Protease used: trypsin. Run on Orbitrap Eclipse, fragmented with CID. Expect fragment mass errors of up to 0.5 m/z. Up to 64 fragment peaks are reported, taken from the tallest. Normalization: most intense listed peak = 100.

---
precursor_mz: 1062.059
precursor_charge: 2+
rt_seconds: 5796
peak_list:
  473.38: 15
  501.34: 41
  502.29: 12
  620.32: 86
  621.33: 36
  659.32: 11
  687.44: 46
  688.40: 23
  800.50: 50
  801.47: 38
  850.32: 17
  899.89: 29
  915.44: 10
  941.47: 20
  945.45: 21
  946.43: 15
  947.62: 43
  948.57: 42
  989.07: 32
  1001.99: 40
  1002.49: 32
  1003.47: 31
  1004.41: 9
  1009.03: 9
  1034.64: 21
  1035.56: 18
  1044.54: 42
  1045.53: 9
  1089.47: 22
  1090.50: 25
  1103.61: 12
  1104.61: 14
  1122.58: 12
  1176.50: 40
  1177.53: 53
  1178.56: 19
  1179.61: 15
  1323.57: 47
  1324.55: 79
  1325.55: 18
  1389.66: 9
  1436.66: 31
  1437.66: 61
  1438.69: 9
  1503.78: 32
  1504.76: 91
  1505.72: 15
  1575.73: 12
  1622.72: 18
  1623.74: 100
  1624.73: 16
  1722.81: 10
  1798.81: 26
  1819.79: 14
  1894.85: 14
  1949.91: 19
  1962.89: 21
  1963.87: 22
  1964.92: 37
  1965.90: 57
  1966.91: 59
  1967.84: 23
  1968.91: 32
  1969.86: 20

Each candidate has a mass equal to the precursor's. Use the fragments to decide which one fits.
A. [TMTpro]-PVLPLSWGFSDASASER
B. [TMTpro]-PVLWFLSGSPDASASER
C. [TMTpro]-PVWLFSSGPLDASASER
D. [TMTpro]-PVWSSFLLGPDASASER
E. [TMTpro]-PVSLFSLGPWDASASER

Final answer: C, [TMTpro]-PVWLFSSGPLDASASER. b and y ion matches: 5 for A, 9 for B, 17 for C, 9 for D and 5 for E.

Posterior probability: 99%
Identified fragments: 620.32 y6, 945.45 y9, 1002.49 y10, 1089.47 y11, 1176.50 y12, 1323.57 y13, 1436.66 y14, 1622.72 y15, 501.34 b2, 687.44 b3, 800.50 b4, 947.62 b5, 1034.64 b6, 1503.78 b11, 1103.61 b7-H2O, 1104.61 b7-NH3, 473.38 a2, 659.32 a3, 502.29 b2 isotope, 621.33 y6 isotope, 688.40 b3 isotope, 946.43 y9 isotope